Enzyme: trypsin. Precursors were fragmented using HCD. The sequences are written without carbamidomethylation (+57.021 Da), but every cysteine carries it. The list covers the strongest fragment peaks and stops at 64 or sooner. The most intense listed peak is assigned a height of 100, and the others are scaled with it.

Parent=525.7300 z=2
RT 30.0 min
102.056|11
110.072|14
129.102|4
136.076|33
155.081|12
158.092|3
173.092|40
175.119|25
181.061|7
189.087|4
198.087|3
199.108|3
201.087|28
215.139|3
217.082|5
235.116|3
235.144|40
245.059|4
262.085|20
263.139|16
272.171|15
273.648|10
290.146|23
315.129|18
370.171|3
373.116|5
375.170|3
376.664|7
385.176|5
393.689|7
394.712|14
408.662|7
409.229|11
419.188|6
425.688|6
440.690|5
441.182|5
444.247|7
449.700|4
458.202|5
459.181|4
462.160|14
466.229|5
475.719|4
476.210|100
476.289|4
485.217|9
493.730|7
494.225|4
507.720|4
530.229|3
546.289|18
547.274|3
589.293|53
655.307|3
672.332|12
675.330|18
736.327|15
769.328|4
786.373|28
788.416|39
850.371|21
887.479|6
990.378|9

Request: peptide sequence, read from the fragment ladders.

Neutral precursor mass: 1049.445 Da, from m/z 525.7300 at charge 2+.

With water plus a proton (19.018) as the starting point, the y ladder from the C-terminus reads:
y1 175.119: +156.101 = R
y2 290.146: +115.027 = D
y3 419.188: +129.042 = E
y4 476.210: +57.022 = G
y5 589.293: +113.083 = L/I
y6 736.327: +147.034 = M(+15.99)
y7 850.371: +114.044 = N
The last y ion falls 200.08 short of MH+, which corresponds to a gap that could be A + E

For the b series, read from the N-terminus and start from a proton (1.007):
b2 201.087: +200.080 = a gap that could be A + E
b3 315.129: +114.042 = N
b4 462.160: +147.031 = M(+15.99)

So far the sequence reads <200.080>NM[+15.9949]LGEDR, with masses in place of the unread parts. L stands for leucine or isoleucine, which have the same mass.

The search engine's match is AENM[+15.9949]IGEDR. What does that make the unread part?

200.080 Da is AE, whose residues add up to 200.080.
The peptide's calculated mass is 1049.445 Da.

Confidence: 99%
Peak assignments:
102.056: E immonium
158.092: y1-NH3
173.092: a2
175.119: y1
201.087: b2
262.085: int(NM[+15.9949])
290.146: y2
315.129: b3
375.170: int(NM[+15.9949]I)
393.689: y7-CH4SO++
419.188: y3
425.688: y7++
458.202: y4-H2O
459.181: y4-NH3
462.160: b4
476.210: y4
493.730: precursor-CH4SO++
589.293: y5
672.332: y6-CH4SO
736.327: y6
786.373: y7-CH4SO
850.371: y7